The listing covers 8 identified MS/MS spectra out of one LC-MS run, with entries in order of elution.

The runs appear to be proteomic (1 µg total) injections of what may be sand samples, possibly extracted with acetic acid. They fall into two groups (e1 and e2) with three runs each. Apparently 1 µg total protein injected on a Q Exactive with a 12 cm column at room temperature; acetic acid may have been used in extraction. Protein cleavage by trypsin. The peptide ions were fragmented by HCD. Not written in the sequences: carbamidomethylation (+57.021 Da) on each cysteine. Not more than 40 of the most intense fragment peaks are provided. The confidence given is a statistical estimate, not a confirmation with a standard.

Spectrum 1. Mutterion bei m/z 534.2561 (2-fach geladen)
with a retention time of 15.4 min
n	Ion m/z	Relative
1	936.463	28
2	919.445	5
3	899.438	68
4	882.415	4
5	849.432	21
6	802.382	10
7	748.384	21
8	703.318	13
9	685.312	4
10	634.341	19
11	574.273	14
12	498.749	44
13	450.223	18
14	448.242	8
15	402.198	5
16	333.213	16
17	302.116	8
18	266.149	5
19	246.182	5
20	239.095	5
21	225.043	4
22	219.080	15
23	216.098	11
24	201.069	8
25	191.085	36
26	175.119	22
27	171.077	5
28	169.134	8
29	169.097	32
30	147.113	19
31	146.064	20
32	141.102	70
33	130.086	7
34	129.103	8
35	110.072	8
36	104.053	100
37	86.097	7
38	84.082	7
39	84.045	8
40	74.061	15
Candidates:
#1 MSTNVSDSVK (very high, 99%)
Molecular formula: C42H74N12O18S
Calculated mass: 1066.4965 Da
Precursor mass error: +1.1 ppm
Explained intensity: 49%
Bond coverage: 8 of 9
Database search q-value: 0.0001
Residues whose order the peaks leave open: V5-S6
Peak annotations:
imm(T)	74.061
imm(K-NH3)	84.082
imm(M)	104.053
y1-H2O	129.103
y1-NH3	130.086
y1	147.113
a2	191.085
b2-H2O	201.069
TN internal	216.098
b2	219.080
y2	246.182
b3-H2O	302.116
y3	333.213
STNV internal	402.198
y4	448.242
y6	634.341
y7	748.384
y8	849.432
y9-NH3	919.445
y9	936.463
Probable second peptide in the scan: APPVEHFDR, charge 2, m/z 534.27; its peaks: b2 169.097, y1 175.119, b3 266.149, y4 574.273, y5 703.318, y6 802.382, y7 899.438

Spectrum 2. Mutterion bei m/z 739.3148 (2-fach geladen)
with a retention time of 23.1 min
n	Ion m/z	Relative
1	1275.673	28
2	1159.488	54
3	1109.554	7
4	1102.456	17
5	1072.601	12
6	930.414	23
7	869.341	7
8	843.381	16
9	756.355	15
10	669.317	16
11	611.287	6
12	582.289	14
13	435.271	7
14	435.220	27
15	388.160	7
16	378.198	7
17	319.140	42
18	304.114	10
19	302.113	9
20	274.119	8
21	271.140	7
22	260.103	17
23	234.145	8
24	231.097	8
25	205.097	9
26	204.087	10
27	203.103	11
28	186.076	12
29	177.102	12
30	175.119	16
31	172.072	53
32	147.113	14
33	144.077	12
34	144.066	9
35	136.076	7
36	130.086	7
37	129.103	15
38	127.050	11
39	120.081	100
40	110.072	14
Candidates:
#1 NGFGGDSSSSFGSGSK (very high, 99%)
Molecular formula: C60H88N18O26
Calculated mass: 1476.6117 Da
Precursor mass error: +2.3 ppm
Explained intensity: 69%
Bond coverage: 12 of 15
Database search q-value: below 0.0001
Residues whose order the peaks leave open: N1-G2, G5-D6, S13-G14
Peak annotations:
imm(F)	120.081
y1-H2O	129.103
y1-NH3	130.086
a2	144.077
y1	147.113
b2	172.072
GF-CO internal	177.102
GF internal	205.097
y2	234.145
b3-NH3	302.113
b3	319.140
y4	378.198
y5	435.220
y6	582.289
y7	669.317
y8	756.355
y9	843.381
y10	930.414
y12	1102.456
y13	1159.488

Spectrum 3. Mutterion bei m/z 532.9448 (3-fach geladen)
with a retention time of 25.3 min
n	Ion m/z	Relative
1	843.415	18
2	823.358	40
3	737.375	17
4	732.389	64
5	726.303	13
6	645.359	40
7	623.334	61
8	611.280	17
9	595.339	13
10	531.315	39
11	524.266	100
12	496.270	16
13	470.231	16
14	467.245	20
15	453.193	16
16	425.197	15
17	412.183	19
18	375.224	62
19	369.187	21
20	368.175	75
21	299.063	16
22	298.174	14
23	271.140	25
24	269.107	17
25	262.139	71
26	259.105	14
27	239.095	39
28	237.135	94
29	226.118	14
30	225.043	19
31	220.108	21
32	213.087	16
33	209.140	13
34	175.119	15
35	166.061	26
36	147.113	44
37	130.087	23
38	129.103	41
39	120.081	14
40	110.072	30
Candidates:
#1 VHMVGVNQSNGVIDK (very high, 99%)
Molecular formula: C67H113N21O22S
Calculated mass: 1595.8090 Da
Precursor mass error: +2.2 ppm
Explained intensity: 73%
Bond coverage: 12 of 14
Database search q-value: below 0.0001
Residues whose order the peaks leave open: V1-H2, G11-V12
Peak annotations:
imm(H)	110.072
y1-H2O	129.103
y1-NH3	130.087
y1	147.113
a2	209.140
b2	237.135
SNG internal	259.105
y2	262.139
HM internal	269.107
GVN internal	271.140
b3	368.175
y3	375.224
HMVG internal	425.197
b4	467.245
a5	496.270
b5	524.266
y5	531.315
a6	595.339
b6	623.334
y6	645.359
y7	732.389
b7	737.375
y8-NH3	843.415

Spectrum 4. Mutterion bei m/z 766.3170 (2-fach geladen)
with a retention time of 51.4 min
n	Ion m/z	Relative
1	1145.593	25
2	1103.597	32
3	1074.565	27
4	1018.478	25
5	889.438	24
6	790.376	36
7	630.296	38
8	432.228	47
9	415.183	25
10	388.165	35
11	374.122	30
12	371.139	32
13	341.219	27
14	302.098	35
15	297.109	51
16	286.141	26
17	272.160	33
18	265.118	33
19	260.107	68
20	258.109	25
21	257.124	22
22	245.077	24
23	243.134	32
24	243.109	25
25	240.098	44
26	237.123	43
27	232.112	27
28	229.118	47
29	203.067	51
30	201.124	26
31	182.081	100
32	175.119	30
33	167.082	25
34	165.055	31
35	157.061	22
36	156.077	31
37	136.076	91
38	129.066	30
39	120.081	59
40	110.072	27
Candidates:
#1 QMIEQMQQMSDY (high, 90%)
Molecular formula: C62H98N16O23S3
Calculated mass: 1530.6153 Da
Precursor mass error: +2.7 ppm
Explained intensity: 28%
Bond coverage: 4 of 11
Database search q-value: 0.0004
Residues whose order the peaks leave open: Q1-M2, I3-Q5, M6-S10
Peak annotations:
imm(Y)	136.076
y1	182.081
a2	232.112
b2	260.107
y2	297.109
QMQ internal	388.165
b5	630.296
Probable second peptide in the scan: IDGEVEVTGIEFSH, charge 2, m/z 766.37; its peaks: y1 156.077, b2 229.118, y2 243.109, b3 286.141, b4 415.183, y7 790.376, y8 889.438, y9 1018.478

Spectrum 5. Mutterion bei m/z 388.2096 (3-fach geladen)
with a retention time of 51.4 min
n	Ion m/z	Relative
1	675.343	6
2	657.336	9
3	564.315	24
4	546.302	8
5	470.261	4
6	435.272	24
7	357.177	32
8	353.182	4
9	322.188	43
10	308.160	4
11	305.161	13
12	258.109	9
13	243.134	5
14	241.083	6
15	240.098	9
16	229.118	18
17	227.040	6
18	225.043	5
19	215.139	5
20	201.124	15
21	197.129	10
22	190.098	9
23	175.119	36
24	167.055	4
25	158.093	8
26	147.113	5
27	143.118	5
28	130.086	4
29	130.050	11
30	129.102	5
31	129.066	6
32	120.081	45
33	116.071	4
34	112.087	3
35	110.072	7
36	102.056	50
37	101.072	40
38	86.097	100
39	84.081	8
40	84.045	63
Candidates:
#1 VEQLEEIFR (very high, 99%)
Molecular formula: C52H83N13O17
Calculated mass: 1161.6030 Da
Precursor mass error: +3.4 ppm
Explained intensity: 84%
Bond coverage: 7 of 8
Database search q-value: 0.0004
Residues whose order the peaks leave open: V1-E2
Peak annotations:
imm(E-H2O)	84.045
imm(L/I)	86.097
imm(Q)	101.072
imm(E)	102.056
imm(R-NH3)	112.087
imm(F)	120.081
y1-NH3	158.093
y1	175.119
a2	201.124
LE-CO internal	215.139
b2	229.118
EQ-H2O internal	240.098
LE internal	243.134
EQ internal	258.109
y2-NH3	305.161
y2	322.188
b3	357.177
y3	435.272
b4	470.261
y4-H2O	546.302
y4	564.315
y5-H2O	675.343

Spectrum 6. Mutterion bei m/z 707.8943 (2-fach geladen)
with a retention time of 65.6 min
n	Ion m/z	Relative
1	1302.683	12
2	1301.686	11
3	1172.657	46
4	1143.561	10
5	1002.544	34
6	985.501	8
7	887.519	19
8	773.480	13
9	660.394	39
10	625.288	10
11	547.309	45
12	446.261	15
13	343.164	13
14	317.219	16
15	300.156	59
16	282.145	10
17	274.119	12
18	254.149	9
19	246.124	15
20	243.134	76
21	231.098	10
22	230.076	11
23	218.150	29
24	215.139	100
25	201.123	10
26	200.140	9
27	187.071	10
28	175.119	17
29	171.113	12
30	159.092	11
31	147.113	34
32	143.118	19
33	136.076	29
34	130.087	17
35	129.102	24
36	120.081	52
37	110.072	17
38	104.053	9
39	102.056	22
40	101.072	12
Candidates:
#1 IEGLDNLITEVAK (very high, 99%)
Molecular formula: C62H107N15O22
Calculated mass: 1413.7715 Da
Precursor mass error: +1.8 ppm
Explained intensity: 78%
Bond coverage: 12 of 12
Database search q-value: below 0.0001
Residues whose order the peaks leave open: none
Peak annotations:
imm(E)	102.056
y1-H2O	129.102
y1-NH3	130.087
GL-CO internal	143.118
y1	147.113
GL internal	171.113
EG internal	187.071
y2-H2O	200.140
y2-NH3	201.123
a2	215.139
y2	218.150
DN internal	230.076
TE internal	231.098
b2	243.134
b3-H2O	282.145
b3	300.156
y3	317.219
LDN internal	343.164
y4	446.261
y5	547.309
b6-NH3	625.288
y6	660.394
y7	773.480
y8	887.519
y9	1002.544
y11	1172.657
y12	1301.686
y12 iso1	1302.683

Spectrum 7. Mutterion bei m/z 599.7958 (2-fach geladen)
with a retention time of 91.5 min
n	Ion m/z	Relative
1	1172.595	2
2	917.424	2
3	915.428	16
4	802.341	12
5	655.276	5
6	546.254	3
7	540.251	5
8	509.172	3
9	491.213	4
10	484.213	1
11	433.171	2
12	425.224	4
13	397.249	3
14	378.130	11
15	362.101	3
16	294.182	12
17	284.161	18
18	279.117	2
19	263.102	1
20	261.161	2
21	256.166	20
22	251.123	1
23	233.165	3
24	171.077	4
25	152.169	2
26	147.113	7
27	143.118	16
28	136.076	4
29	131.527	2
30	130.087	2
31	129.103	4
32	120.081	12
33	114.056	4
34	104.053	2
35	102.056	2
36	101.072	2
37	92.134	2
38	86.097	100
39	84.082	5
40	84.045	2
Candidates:
#1 (+42.01)-AGIIFDDMFK (very high, 99%)
Molecular formula: C56H83N11O16S
Calculated mass: 1197.5740 Da
Precursor mass error: +2.5 ppm
Explained intensity: 86%
Bond coverage: 9 of 9
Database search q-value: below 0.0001
Residues whose order the peaks leave open: none
Peak annotations:
imm(K-NH3)	84.082
imm(L/I)	86.097
imm(M)	104.053
b1	114.056
imm(F)	120.081
y1-H2O	129.103
y1-NH3	130.087
y1	147.113
b2	171.077
IF-CO internal	233.165
MF-CO internal	251.123
a3	256.166
IF internal	261.161
FD internal	263.102
MF internal	279.117
b3	284.161
y2	294.182
DDM internal	362.101
FDD internal	378.130
b4	397.249
y3	425.224
IFDD internal	491.213
FDDM internal	509.172
y4	540.251
y5	655.276
y6	802.341
y7	915.428

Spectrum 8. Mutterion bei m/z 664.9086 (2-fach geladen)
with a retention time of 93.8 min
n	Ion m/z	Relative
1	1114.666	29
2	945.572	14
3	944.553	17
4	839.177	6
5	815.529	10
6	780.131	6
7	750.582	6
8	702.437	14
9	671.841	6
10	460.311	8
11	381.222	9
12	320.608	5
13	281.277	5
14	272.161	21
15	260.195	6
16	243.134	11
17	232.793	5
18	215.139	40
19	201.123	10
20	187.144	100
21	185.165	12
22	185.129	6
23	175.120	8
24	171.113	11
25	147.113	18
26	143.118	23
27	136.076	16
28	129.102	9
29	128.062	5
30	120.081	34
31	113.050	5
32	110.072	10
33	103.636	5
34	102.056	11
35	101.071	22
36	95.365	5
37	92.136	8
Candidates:
#1 TLGLELLESLLK (very high, 99%)
Molecular formula: C61H109N13O19
Calculated mass: 1327.7963 Da
Precursor mass error: +4.8 ppm
Explained intensity: 63%
Bond coverage: 8 of 11
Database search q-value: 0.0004
Residues whose order the peaks leave open: T1-L2, L7-E8, S9-L10
Peak annotations:
imm(E)	102.056
y1-H2O	129.102
LG-CO internal	143.118
y1	147.113
LG internal	171.113
a2	187.144
SL internal	201.123
b2	215.139
LE internal	243.134
y2	260.195
b3	272.161
y4	460.311
y6	702.437
y7	815.529
y8	944.553
y10	1114.666